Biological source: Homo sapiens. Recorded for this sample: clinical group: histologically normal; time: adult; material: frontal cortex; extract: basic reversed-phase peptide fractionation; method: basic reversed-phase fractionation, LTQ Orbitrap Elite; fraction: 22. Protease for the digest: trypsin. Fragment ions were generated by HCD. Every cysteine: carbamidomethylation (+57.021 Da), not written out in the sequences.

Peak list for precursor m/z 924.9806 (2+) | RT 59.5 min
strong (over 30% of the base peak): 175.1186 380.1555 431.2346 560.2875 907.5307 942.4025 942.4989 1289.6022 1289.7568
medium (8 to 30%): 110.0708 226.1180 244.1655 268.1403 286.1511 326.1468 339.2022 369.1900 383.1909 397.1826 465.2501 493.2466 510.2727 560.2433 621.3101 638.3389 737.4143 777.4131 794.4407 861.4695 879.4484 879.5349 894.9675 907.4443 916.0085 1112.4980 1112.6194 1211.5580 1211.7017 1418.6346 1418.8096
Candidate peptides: {"(pyro)-QRELQVGIPVADEAGQR": "90%"}
Theoretical neutral mass: 1847.9490 Da; From protein: Sideroflexin-3 (SFXN3, Q9BWM7); Protein positions: 197-213; Protein's organism: Homo sapiens; Neutral mass: 1847.947 Da; Order taken from the database: Q1-R2, Q5-E13, A14-Q16
Assigned peaks:
| m/z | ion |
|---|---|
| 175.1186 | y1 |
| 431.2346 | y4 |
| 268.1403 | b2 |
| 397.1826 | b3 |
| 510.2727 | b4 |
| 286.1511 | y2-NH3 |
| 380.1555 | b3-NH3 |
| 493.2466 | b4-NH3 |
| 369.1900 | a3 |
| 383.1909 | internal PVAD |